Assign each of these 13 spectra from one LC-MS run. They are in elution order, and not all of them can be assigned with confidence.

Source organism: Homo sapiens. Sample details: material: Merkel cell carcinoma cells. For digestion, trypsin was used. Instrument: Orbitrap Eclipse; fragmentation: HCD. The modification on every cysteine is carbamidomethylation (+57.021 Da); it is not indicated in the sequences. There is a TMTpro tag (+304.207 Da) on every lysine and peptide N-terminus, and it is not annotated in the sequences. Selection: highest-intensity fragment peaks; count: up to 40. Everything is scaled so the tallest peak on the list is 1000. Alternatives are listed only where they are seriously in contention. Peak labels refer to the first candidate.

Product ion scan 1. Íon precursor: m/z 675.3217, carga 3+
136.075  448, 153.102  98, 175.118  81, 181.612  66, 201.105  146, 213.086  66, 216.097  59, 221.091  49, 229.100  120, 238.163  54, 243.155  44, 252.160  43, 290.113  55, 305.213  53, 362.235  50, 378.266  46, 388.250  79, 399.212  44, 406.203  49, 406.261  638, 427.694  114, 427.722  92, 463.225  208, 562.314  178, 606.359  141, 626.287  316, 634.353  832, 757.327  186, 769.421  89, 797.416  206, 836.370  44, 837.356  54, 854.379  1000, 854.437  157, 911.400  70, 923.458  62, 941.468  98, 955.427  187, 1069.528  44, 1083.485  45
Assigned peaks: 136.075 imm. Y; 175.118 y1; 201.105 internal PM-CO; 216.097 internal SQ; 221.091 internal YG; 229.100 internal PM; 305.213 intact tag; 378.266 a1; 406.203 y4; 406.261 b1; 427.694 y8++; 463.225 y5; 606.359 a3; 626.287 y6; 634.353 b3; 757.327 y7; 769.421 a4; 797.416 b4; 836.370 y8-H2O; 837.356 y8-NH3; 854.379 y8; 854.437 b5; 923.458 b6-H2O; 941.468 b6; 955.427 y9; 1069.528 b7; 1083.485 y10
Candidates: {"TPMYGSQTPMYGSGSR": "99%"}
Calculated mass: 2022.9464 Da
Error: -1.5 ppm
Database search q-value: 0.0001
Protein's organism: Homo sapiens

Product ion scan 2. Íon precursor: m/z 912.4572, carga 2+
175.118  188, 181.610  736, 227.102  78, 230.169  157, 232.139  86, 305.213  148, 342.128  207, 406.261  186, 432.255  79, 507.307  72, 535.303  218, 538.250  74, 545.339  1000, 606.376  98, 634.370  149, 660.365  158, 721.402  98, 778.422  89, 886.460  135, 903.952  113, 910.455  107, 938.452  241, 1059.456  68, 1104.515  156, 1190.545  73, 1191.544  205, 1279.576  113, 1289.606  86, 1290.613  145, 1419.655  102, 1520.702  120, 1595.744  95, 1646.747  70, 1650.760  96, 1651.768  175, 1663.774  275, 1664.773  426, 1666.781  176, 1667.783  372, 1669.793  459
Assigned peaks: 175.118 y1; 227.102 internal PE; 232.139 y2; 305.213 intact tag; 342.128 internal PED; 406.261 b1; 432.255 y4; 507.307 a2; 535.303 b2; 545.339 y5; 606.376 a3; 634.370 b3; 660.365 y6; 721.402 b4; 778.422 b5; 886.460 y8; 910.455 a6; 938.452 b6; 1190.545 y11; 1279.576 b9; 1289.606 y12
Candidates: {"TEVSGCPEDLTVGR": "99%"}
Calculated mass: 1822.9056 Da
Error: -3.1 ppm
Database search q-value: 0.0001
Protein's organism: Homo sapiens

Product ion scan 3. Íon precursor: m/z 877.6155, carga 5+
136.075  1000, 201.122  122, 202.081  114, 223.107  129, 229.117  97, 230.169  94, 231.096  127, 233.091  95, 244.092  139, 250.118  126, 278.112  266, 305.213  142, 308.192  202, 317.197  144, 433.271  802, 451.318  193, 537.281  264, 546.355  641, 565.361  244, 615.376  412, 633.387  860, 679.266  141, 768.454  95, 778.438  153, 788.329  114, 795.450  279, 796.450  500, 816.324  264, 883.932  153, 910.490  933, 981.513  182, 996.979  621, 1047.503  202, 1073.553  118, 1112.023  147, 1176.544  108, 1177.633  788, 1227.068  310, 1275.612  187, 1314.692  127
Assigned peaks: 136.075 imm. Y; 201.122 internal IS; 202.081 internal SN; 229.117 internal DL; 231.096 internal TE; 244.092 internal DQ; 250.118 internal YN-CO; 278.112 internal YN; 305.213 intact tag; 433.271 b1; 451.318 y1; 546.355 b2; 565.361 y2; 615.376 b3-H2O; 633.387 b3; 679.266 internal PEGEEH; 768.454 a4; 778.438 b4-H2O; 795.450 y4; 796.450 b4; 883.932 y13++; 910.490 b5; 981.513 y6; 996.979 y15++; 1047.503 y16++; 1073.553 b6; 1112.023 y17++; 1176.544 y18++; 1177.633 y8; 1227.068 y19++; 1275.612 b8; 1314.692 y9
Candidates: {"QISYNYSDLDQSNVTEETPEGEEHHPVADTENK": "99%"}
Calculated mass: 4383.0548 Da
Error: -3.1 ppm
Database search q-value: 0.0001
Protein's organism: Homo sapiens

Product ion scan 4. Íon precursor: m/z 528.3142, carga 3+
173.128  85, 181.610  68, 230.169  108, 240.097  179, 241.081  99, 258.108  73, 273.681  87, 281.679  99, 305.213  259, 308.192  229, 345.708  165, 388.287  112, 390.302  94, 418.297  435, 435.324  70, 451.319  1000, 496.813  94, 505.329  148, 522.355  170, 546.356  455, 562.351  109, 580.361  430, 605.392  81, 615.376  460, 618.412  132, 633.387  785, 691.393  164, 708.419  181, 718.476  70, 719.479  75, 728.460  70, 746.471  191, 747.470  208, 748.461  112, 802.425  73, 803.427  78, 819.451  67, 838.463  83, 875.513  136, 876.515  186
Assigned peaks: 240.097 internal EQ-H2O; 258.108 internal EQ; 281.679 y2-H2O++; 305.213 intact tag; 345.708 y3-H2O++; 390.302 a1; 418.297 b1; 451.319 y1; 546.356 b2; 562.351 y2-H2O; 580.361 y2; 605.392 a3; 615.376 b3-H2O; 633.387 b3; 691.393 y3-NH3; 708.419 y3; 718.476 a4; 728.460 b4-H2O; 746.471 b4; 819.451 y4-H2O; 875.513 b5
Candidates: {"LQSLEQEK": "99%"}
Calculated mass: 1581.9223 Da
Error: -1.0 ppm
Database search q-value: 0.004
Protein's organism: Homo sapiens

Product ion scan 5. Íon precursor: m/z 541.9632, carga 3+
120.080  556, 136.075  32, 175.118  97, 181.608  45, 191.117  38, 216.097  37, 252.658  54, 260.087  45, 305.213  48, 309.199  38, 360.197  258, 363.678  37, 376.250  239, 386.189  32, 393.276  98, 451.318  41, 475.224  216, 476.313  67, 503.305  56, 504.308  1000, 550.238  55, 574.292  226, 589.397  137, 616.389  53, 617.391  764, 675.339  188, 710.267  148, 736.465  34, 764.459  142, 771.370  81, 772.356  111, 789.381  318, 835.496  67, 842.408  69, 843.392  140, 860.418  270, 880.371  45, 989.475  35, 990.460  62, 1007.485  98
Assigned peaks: 120.080 imm. F; 175.118 y1; 216.097 internal NT; 305.213 intact tag; 360.197 y3; 376.250 b1; 386.189 y7-H2O++; 475.224 y4; 476.313 a2; 504.308 b2; 574.292 y5; 589.397 a3; 617.391 b3; 675.339 y6; 736.465 a4; 764.459 b4; 771.370 y7-H2O; 772.356 y7-NH3; 789.381 y7; 835.496 b5; 842.408 y8-H2O; 843.392 y8-NH3; 860.418 y8; 989.475 y9-H2O; 990.460 y9-NH3; 1007.485 y9
Candidates: {"AQIFANTVDNAR": "99%"}
Calculated mass: 1622.8701 Da
Error: -1.4 ppm
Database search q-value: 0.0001
Protein's organism: Homo sapiens

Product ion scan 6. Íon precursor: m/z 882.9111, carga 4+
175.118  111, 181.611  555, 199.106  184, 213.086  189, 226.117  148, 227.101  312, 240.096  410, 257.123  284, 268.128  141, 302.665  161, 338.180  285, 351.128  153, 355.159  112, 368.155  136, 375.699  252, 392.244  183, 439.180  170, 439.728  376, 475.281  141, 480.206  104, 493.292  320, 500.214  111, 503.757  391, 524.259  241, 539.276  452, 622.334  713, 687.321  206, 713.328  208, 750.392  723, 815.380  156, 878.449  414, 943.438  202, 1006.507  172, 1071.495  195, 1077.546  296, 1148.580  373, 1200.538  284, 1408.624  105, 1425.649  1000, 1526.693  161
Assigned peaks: 175.118 y1; 199.106 internal TP; 213.086 internal PD; 226.117 internal PQ; 227.101 internal PE; 257.123 internal QQ; 338.180 y2; 355.159 internal PQE; 392.244 b1; 439.180 internal PEPD; 475.281 b2-H2O; 493.292 b2; 524.259 y3; 622.334 b3; 687.321 y4; 713.328 y10++; 750.392 b4; 815.380 y5; 878.449 b5; 943.438 y6; 1006.507 b6; 1071.495 y7; 1077.546 b7; 1148.580 b8; 1200.538 y8; 1408.624 y10-NH3; 1425.649 y10; 1526.693 y11
Candidates: {"STEQQQAAPEPDPSTMTPQEQQQYWYR": "99%"}
Calculated mass: 3527.6224 Da
Error: -2.0 ppm
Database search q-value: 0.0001
Protein's organism: Homo sapiens

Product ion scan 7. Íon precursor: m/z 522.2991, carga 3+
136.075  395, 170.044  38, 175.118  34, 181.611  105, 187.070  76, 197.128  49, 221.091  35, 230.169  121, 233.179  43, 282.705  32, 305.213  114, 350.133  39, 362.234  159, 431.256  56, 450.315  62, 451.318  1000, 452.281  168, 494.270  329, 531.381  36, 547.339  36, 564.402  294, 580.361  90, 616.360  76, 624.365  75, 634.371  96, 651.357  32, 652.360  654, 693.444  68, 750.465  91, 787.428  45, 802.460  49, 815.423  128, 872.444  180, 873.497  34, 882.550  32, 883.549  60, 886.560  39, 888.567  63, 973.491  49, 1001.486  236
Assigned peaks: 136.075 imm. Y; 187.070 internal GE; 221.091 internal YG; 282.705 y2++; 305.213 intact tag; 350.133 internal EYG; 451.318 y1; 452.281 b1; 564.402 y2; 624.365 a3; 652.360 b3; 693.444 y3; 750.465 y4; 787.428 a4; 815.423 b4; 872.444 b5; 973.491 a6; 1001.486 b6
Candidates: {"FAEYGEIK": "99%"}
Calculated mass: 1563.8794 Da
Error: -2.5 ppm
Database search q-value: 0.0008
Protein's organism: Homo sapiens

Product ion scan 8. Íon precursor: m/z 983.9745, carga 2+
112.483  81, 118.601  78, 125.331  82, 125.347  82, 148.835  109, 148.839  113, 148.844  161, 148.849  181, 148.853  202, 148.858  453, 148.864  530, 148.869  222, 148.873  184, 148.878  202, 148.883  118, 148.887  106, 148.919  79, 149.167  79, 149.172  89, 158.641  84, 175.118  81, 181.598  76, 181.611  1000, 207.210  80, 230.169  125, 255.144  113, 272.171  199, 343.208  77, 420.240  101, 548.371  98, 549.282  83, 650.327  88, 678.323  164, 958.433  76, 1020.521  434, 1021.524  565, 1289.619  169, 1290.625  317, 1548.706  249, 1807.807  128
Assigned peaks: 175.118 y1; 255.144 y2-NH3; 272.171 y2; 343.208 y3; 420.240 b1; 549.282 b2; 650.327 a3; 678.323 b3; 1020.521 y9; 1289.619 y12
Candidates: {"DEEPGDGLYGWTAPR": "99%"}
Calculated mass: 1965.9393 Da
Error: -2.5 ppm
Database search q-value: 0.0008
Protein's organism: Homo sapiens

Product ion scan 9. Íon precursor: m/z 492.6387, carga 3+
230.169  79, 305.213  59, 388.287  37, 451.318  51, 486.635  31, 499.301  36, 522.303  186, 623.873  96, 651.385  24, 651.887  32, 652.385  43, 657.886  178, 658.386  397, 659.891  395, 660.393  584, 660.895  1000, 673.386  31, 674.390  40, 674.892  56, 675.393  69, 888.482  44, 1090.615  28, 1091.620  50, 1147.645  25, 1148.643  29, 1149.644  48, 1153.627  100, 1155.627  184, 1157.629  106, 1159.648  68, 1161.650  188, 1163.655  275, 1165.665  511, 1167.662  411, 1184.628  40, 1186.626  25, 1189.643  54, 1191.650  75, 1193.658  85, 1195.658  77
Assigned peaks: 305.213 intact tag; 451.318 y1; 486.635 p-H2O+++
Candidates: {"SRSPHRK": "60%"}

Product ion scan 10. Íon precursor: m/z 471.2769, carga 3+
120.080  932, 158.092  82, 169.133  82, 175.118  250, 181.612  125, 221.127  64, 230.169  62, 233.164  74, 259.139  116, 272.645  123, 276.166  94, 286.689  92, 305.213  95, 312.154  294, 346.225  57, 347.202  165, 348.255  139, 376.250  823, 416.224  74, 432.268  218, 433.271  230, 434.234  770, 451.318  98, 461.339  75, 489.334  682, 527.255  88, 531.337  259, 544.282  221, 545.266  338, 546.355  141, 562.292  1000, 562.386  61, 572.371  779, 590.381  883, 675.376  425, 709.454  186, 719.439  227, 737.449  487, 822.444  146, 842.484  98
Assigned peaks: 120.080 imm. F; 158.092 y1-NH3; 175.118 y1; 259.139 y2-NH3; 272.645 y5-H2O++; 276.166 y2; 305.213 intact tag; 347.202 y3; 348.255 a1; 376.250 b1; 416.224 y4-H2O; 434.234 y4; 461.339 a2; 489.334 b2; 544.282 y5-H2O; 545.266 y5-NH3; 562.292 y5; 562.386 a3; 572.371 b3-H2O; 590.381 b3; 675.376 y6; 709.454 a4; 719.439 b4-H2O; 737.449 b4; 822.444 y7
Candidates: {"AITFLQSATR": "99%"}
Calculated mass: 1410.8156 Da
Error: -4.7 ppm
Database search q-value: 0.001
Protein's organism: Homo sapiens

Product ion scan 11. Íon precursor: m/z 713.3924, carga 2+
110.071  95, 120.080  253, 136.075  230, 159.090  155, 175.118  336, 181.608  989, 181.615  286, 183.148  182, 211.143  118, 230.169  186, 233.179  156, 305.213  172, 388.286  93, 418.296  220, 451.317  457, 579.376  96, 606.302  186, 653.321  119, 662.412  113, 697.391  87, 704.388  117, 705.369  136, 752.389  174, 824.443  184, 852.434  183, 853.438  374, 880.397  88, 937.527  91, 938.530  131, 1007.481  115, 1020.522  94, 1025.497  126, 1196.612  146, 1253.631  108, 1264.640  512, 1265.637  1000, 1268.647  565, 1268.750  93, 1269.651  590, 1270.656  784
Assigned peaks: 159.090 imm. W; 175.118 y1; 305.213 intact tag; 653.321 b3; 704.388 p-H2O++; 752.389 b4; 1007.481 b6-H2O; 1020.522 y8; 1025.497 b6
Candidates: {"TCSVWSLLR": "90%"}
Calculated mass: 1424.7771 Da
Error: -4.8 ppm
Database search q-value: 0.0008
Protein's organism: Homo sapiens

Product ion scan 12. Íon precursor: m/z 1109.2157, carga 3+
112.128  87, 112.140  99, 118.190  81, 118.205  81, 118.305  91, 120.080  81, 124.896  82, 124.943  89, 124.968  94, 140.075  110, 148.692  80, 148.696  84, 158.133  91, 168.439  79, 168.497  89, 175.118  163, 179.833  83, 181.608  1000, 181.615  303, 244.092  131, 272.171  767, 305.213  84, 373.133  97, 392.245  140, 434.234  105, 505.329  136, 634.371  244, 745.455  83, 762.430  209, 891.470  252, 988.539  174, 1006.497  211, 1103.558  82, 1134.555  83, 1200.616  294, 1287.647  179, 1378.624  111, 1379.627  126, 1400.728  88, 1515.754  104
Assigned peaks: 120.080 imm. F; 175.118 y1; 244.092 internal DQ; 305.213 intact tag; 373.133 internal QED; 392.245 b1; 434.234 y4; 505.329 b2; 634.371 b3; 745.455 y7; 762.430 b4; 891.470 b5; 988.539 y9; 1006.497 b6; 1103.558 y10; 1134.555 b7; 1200.616 y11; 1287.647 y12; 1378.624 b9; 1379.627 b9 isotope; 1400.728 y13; 1515.754 y14
Candidates: {"SLEQEDQEDITAFDLSPDNEVLVTASR": "99%"}
Calculated mass: 3324.6170 Da
Error: +2.5 ppm
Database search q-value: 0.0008
Protein's organism: Homo sapiens

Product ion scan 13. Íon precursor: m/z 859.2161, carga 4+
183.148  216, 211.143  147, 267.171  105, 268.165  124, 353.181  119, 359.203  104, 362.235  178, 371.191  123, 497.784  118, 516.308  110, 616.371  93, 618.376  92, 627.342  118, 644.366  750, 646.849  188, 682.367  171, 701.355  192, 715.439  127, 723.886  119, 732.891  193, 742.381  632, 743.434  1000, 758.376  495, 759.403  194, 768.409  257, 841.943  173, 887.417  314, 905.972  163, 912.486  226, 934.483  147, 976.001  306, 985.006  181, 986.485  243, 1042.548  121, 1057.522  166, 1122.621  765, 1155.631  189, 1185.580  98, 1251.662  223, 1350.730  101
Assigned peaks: 183.148 internal PL-CO; 211.143 internal PL; 268.165 internal PLG; 353.181 internal ELQ-H2O; 359.203 y3; 362.235 b1; 371.191 internal ELQ; 516.308 b3; 616.371 a4; 627.342 b4-NH3; 644.366 b4; 715.439 a5; 742.381 y7; 743.434 b5; 912.486 y9; 1122.621 y11; 1251.662 y12; 1350.730 y13
Candidates: {"GPGQVPTATSALSLELQEVEPLGLPQASPSR": "90%"}
Calculated mass: 3432.8425 Da
Error: -2.1 ppm
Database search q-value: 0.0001
Protein's organism: Homo sapiens
Probably mixed in: DVVFNYLHATAFQGTPLAQAVEGPSENVR [z=4] - 618.376 b3; 701.355 y6; 758.376 y7; 887.417 y8; 986.485 y9; 1042.548 b6; 1057.522 y10; 1155.631 b7; 1185.580 y11